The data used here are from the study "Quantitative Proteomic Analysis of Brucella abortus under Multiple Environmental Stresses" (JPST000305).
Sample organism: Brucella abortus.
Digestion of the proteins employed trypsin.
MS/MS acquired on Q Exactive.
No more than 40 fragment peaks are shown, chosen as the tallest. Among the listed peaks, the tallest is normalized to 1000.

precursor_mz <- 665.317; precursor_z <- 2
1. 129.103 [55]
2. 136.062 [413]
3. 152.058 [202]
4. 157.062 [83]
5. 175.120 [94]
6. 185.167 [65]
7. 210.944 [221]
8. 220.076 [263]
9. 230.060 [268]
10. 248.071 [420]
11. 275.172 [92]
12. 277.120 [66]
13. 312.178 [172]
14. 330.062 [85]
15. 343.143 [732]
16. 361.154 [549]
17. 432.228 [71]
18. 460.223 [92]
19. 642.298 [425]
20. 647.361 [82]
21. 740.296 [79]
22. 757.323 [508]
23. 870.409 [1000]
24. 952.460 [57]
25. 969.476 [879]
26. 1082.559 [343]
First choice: C[+57.0215]SIVLDNSEHR [99%]
Molecular formula: C53H88N18O20S
Theoretical neutral mass: 1328.6143 Da
Matched intensity: 81%
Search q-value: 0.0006
Stretches of unproven order: C1-S2, N7-E9
Fragment assignments:
1. 129.103 [55] <unknown>
2. 136.062 [413] <unknown>
3. 152.058 [202] <unknown>
4. 157.062 [83] <unknown>
5. 175.120 [94] <y1>
6. 185.167 [65] <unknown>
7. 210.944 [221] <unknown>
8. 220.076 [263] <a2>
9. 230.060 [268] <b2-18>
10. 248.071 [420] <b2>
11. 275.172 [92] <unknown>
12. 277.120 [66] <unknown>
13. 312.178 [172] <y2>
14. 330.062 [85] <unknown>
15. 343.143 [732] <b3-18>
16. 361.154 [549] <b3>
17. 432.228 [71] <a4>
18. 460.223 [92] <b4>
19. 642.298 [425] <y5>
20. 647.361 [82] <unknown>
21. 740.296 [79] <y6-17>
22. 757.323 [508] <y6>
23. 870.409 [1000] <y7>
24. 952.460 [57] <unknown>
25. 969.476 [879] <y8>
26. 1082.559 [343] <y9>